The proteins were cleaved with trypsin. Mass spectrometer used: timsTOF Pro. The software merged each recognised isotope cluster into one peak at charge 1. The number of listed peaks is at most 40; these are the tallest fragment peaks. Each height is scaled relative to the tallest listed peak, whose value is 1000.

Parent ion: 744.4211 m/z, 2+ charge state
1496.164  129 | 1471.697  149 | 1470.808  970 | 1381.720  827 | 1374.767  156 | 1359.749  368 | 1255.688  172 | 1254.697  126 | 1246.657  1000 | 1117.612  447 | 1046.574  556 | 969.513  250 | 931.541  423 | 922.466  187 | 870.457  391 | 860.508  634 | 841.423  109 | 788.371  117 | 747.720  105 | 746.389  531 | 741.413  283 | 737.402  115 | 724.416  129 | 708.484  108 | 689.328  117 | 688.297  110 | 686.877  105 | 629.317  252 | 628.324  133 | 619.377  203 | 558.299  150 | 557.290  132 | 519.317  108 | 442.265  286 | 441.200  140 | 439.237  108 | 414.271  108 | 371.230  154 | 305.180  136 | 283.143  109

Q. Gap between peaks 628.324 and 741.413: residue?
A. That is a gap of 113.089, so it matches leucine or isoleucine (L/I) (residue mass 113.084).

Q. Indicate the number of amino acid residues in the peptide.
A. It has 13 residues.

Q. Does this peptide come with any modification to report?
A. Yes. Modification list: hydroxyisobutyrylation on K10.

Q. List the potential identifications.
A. KLEADALEVK[hydroxyisobutyryl]ASK [fairly confident]

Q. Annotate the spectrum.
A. {"305.180": "y3", "371.230": "b3", "414.271": "a4", "442.265": "b4", "519.317": "y4", "557.290": "b5", "628.324": "b6", "741.413": "b7", "860.508": "y7", "870.457": "b8", "931.541": "y8", "969.513": "b9", "1046.574": "y9", "1117.612": "y10", "1246.657": "y11", "1254.697": "b11", "1359.749": "y12"}

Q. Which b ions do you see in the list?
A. b3, b4, b5, b6, b7, b8, b9 and b11.